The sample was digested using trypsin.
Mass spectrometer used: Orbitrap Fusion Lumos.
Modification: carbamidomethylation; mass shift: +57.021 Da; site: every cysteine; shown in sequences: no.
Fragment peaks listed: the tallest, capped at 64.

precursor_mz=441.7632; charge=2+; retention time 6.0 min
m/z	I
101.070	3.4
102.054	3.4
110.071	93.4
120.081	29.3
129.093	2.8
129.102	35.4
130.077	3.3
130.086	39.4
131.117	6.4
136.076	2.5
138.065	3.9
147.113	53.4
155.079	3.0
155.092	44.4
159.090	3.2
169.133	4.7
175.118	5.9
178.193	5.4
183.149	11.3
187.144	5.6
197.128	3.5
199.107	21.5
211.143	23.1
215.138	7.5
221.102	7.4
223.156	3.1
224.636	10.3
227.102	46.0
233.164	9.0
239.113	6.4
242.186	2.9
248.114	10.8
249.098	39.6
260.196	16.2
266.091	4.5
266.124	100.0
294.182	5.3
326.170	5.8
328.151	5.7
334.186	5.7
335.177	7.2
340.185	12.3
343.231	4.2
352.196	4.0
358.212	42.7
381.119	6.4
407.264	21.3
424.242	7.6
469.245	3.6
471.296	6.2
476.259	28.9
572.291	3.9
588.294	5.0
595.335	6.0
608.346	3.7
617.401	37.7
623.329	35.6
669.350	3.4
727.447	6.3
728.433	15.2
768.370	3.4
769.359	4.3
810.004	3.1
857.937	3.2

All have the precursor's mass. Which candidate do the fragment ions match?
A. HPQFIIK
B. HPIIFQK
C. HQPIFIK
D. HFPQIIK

HQPIFIK, listed as C.

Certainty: fairly confident
Fragment ions:
101.070 immonium Q
110.071 immonium H
120.081 immonium F
129.102 y1-H2O
130.086 y1-NH3
147.113 y1
183.149 int(PI-CO)
211.143 int(PI)
242.186 y2-H2O
248.114 b2-H2O
249.098 b2-NH3
260.196 y2
266.124 b2
358.212 int(PIF)
407.264 y3
471.296 int(PIFI)
476.259 b4
595.335 a5
617.401 y5
623.329 b5
728.433 y6-NH3